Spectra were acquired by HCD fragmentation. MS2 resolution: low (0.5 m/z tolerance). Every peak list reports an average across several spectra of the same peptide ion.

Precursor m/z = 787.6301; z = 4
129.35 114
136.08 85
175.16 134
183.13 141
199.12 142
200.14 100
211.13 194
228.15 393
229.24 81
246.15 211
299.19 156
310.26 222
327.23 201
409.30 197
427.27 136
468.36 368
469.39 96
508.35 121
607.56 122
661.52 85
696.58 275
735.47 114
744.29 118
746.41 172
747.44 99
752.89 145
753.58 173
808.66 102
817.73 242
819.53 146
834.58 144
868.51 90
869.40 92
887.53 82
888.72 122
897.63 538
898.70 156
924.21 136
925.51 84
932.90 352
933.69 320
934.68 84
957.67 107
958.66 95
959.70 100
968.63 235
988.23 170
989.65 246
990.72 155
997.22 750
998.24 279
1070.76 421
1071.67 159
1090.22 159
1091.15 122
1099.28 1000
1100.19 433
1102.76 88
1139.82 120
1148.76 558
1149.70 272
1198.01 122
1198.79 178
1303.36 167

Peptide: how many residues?
Its length is 29 residues.

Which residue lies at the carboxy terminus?
Arginine, R.

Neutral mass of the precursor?
With 1.00728 as the proton mass, (m/z − 1.00728) × 4 = 3146.491 Da.

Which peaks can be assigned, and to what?
175.16 [y1]; 468.36 [y3]; 746.41 [y5]; 696.58 [y11^2+]; 752.89 [y12^2+]; 897.63 [y14^2+]; 932.90 [y15^2+]; 968.63 [y16^2+]; 997.22 [y17^2+]; 1070.76 [y18^2+]; 1099.28 [y19^2+]; 1148.76 [y20^2+]; 1198.01 [y21^2+]; 1303.36 [y23^2+]; 869.40 [y23^3+]; 246.15 [b3]; 753.58 [b8]; 1090.22 [y19-18^2+]; 228.15 [b3-18]; 327.23 [b4-18]; 735.47 [b8-18]; 834.58 [b9-18]; 136.08 [imm Y]; 469.39 [y3 iso1]; 747.44 [y5 iso1]

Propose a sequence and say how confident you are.
1. SGTVPTPLVVGFGAAC(+57.02)EIAAQEMDYDHRR (0.99)

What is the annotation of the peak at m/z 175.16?
The ion at m/z 175.16 is y1, corresponding to the last residue (R), charge 1+.

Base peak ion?
m/z 1099.28 is due to y19^2+, that is, the last 19 residues (GFGAACEIAAQEMDYDHRR), charge 2+.